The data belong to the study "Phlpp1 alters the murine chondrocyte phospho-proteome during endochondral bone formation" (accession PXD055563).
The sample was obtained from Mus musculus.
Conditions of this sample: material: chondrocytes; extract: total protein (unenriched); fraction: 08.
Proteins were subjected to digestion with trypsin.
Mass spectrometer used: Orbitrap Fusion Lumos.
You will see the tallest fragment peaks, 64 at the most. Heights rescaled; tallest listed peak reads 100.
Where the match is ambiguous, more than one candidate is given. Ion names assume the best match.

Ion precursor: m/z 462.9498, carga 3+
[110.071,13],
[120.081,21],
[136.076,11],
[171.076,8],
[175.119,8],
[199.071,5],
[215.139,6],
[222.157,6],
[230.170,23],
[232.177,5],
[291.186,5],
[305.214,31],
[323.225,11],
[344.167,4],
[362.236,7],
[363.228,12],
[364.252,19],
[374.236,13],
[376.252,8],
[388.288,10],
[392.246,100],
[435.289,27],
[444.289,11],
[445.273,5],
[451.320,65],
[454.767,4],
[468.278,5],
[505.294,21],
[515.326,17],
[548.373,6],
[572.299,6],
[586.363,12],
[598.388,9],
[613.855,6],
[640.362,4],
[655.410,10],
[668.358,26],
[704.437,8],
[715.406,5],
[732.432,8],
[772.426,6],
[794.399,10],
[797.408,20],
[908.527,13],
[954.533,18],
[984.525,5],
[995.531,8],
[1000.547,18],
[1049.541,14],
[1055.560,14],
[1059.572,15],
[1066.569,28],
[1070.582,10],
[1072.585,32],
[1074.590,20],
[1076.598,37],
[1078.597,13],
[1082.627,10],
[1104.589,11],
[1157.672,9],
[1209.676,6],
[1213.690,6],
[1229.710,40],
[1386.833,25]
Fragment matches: immonium F at 120.08, y2-NH3 2+ at 291.19, cleaved tag at 305.21, y1 at 451.32, y6-H2O 2+ at 454.77, b2-NH3 at 515.33, b3-NH3 at 586.36, y2 at 598.39, y3 at 655.41, a4 at 704.44, b4-NH3 at 715.41, b4 at 732.43, b5-NH3 at 772.43, y6-H2O at 908.53, prec at 1386.83
First choice: [TMTpro]-RAAEGFK[TMTpro] [confident, 99%]
Formula: C50[13C]14H105N13[15N]4O16 | Theoretical neutral mass: 1385.8276 Da | Mass error: -0.0 ppm | Intensity explained: 25% | Bonds covered: 3 of 6 | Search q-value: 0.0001 | Source protein: Protein disulfide-isomerase (P4hb, P09103) | Location: 279-285 | Organism: Mus musculus | Observed mass: 1385.828 Da